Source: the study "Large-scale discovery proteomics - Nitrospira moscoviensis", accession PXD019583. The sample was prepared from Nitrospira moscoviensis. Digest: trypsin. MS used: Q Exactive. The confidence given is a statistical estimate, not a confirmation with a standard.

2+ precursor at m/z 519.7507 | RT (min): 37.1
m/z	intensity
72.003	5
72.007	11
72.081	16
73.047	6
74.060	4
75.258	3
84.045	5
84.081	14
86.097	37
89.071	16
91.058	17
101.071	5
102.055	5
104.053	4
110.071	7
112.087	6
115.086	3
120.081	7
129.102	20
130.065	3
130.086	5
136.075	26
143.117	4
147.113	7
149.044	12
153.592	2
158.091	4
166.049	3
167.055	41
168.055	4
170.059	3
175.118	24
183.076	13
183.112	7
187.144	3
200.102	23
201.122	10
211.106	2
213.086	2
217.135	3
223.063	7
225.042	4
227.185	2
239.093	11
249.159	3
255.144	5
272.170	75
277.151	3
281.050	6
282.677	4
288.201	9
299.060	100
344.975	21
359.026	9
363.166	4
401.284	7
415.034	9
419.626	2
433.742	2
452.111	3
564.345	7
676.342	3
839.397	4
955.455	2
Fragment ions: 175.118 (y1 +R); 272.170 (y2 +P); 676.342 (y6); 839.397 (y7 +Y); 200.102 (b2 +AQ); 363.166 (b3 +Y); 158.091 (y1-17); 255.144 (y2-17); 183.076 (b2-17); 84.045 (Q-17 immonium); 101.071 (Q immonium); 112.087 (R-17 immonium); 120.081 (F immonium); 136.075 (Y immonium)
Putative peptide: AQYAFADPR (95%)
Modified residues: none | Chemical formula: C47H67N13O14 | Theoretical neutral mass: 1037.4930 Da | Error: -6.0 ppm | Backbone bonds with an ion: 4 of 8 | Protein: BrnT family toxin (NITMOv2_3939, A0A0K2GHI2) | Location: 27-35 | Protein's organism: Nitrospira moscoviensis | Neutral mass: 1037.487 Da